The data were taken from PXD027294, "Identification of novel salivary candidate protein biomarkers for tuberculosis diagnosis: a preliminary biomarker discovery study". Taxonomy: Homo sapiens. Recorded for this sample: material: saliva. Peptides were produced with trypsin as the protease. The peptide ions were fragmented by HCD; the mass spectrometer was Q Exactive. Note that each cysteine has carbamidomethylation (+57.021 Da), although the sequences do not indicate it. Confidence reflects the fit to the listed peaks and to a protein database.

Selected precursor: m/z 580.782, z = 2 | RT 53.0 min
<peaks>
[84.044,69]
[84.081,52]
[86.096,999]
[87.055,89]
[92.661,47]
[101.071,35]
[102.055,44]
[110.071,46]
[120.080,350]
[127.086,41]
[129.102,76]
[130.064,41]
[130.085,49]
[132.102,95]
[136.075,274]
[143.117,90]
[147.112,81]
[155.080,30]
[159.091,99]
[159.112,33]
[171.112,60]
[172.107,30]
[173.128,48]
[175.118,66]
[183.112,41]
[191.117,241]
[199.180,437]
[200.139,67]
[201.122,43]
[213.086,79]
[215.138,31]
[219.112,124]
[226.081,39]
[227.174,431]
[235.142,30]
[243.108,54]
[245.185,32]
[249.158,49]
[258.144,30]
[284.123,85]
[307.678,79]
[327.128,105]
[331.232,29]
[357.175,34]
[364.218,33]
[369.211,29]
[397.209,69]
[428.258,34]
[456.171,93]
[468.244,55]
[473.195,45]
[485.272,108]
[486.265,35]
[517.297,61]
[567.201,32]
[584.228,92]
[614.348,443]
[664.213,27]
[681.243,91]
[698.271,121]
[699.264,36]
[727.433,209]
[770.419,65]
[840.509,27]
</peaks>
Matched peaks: nothing assigned
Candidates, best first: not identified